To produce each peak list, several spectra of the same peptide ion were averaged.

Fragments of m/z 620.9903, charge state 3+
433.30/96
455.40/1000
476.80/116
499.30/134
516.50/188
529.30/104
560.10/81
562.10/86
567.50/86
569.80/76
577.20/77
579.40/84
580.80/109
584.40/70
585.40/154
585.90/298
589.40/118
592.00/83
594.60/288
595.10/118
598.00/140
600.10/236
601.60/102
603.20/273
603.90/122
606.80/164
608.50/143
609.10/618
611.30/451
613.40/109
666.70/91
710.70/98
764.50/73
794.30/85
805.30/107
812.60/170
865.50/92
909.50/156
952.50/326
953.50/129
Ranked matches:
1) HPSLSNSAASPPVSSPGLR (0.90)
Modifications: none
Monoisotopic mass: 1859.9490 Da
Bonds covered: 8 of 18
Protein: Uncharacterized protein C2G2.14 (SPBC2G2.14, O43013)
Order not shown by the fragments: H1-N6, P12-S14, P16-R19
Labelled peaks: 433.30 (b9²⁺) | 455.40 (y9²⁺) | 476.80 (b10²⁺) | 529.30 (y5) | 569.80 (y12²⁺) | 613.40 (y13²⁺) | 666.70 (b14²⁺) | 710.70 (b15²⁺) | 794.30 (b8) | 812.60 (y8) | 865.50 (b9) | 909.50 (y9) | 952.50 (b10) | 953.50 (b10 isotope)

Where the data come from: Derived from Schizosaccharomyces pombe. Fragmented by CID. Fragment tolerance: 0.5 m/z.